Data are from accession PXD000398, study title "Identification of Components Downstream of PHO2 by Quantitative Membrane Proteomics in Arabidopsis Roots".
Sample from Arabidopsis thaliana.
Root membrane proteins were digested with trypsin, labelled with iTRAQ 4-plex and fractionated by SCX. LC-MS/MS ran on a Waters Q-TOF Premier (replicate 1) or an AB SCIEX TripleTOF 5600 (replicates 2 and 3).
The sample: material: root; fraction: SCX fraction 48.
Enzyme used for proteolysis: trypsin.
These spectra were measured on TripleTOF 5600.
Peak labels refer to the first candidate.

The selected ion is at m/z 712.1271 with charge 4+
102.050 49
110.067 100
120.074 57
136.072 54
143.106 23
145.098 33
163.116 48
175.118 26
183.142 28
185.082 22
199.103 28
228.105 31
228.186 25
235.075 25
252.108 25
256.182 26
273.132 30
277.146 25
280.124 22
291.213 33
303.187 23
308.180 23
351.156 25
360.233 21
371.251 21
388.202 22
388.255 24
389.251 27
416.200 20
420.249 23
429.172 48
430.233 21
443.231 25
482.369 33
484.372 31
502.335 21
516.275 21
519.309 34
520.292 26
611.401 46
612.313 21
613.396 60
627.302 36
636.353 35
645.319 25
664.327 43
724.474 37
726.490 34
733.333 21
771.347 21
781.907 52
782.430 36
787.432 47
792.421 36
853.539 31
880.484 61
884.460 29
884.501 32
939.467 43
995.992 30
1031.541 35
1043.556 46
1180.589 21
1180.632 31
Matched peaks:
175.118  y1 +R
880.484  y7
1043.556  y8 +Y
1180.589  y9 +H
781.907  y12 2+ +PVW
995.992  y16 2+
664.327  y16 3+
484.372  b3 +(+144.10)-LLL
613.396  b4 +E
726.490  b5 +L
Top candidate: (+144.10)-LLLELEPESDPVWHYLNVQNHR
Match confidence: 0.90
Runners-up: none in contention
PTMs: an iTRAQ 4-plex tag on the N-terminus | Theoretical neutral mass: 2844.4681 Da | Share of listed intensity explained: 19% | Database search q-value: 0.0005 | Stretches of unproven order: L1-L3, P7-D10, P11-W13, L16-H21